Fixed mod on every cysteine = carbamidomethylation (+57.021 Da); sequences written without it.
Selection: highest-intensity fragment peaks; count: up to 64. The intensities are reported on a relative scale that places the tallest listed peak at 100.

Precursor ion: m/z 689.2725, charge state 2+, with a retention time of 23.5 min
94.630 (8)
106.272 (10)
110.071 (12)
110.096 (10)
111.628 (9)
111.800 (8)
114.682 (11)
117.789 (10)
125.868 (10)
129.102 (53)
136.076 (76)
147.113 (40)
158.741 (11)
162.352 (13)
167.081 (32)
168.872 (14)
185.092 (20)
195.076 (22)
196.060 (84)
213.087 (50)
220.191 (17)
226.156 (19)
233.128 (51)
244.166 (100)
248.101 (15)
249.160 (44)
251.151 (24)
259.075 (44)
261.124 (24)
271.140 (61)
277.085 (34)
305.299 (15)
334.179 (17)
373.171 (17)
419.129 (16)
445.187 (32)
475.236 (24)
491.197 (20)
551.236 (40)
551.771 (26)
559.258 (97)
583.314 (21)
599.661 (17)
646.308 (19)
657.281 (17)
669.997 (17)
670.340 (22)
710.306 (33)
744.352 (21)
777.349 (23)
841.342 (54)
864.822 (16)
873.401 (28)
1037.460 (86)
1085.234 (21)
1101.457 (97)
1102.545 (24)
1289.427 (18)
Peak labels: 147.113 = y1, 710.306 = y6, 841.342 = y7, 1101.457 = y9, 551.236 = y9++, 277.085 = b2, 129.102 = y1-H2O, 373.171 = y3-H2O, 646.308 = y6-CH4SO, 777.349 = y7-CH4SO, 1037.460 = y9-CH4SO, 213.087 = b2-CH4SO, 259.075 = b2-H2O, 136.076 = Imm-Y
Putative peptide: EM(ox)PYMAM(ox)TEDK 85%
Mods: oxidation on M2 and oxidation on M7
Explained intensity: 38%
Cleavages seen: 4 of 10
Residues whose order the peaks leave open: E1-M2, P3-Y4, A6-D10

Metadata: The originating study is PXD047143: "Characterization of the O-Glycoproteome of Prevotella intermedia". Organism(s): Prevotella intermedia ATCC 25611 = DSM 20706. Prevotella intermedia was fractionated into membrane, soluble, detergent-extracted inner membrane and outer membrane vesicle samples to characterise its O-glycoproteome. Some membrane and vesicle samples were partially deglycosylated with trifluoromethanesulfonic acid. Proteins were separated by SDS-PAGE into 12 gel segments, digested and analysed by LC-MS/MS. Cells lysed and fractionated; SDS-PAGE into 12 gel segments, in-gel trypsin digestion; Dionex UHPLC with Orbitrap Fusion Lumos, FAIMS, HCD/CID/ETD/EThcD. Recorded for this sample: strain: ATCC 25611. Digest: trypsin. Acquisition was done on Orbitrap Fusion Lumos.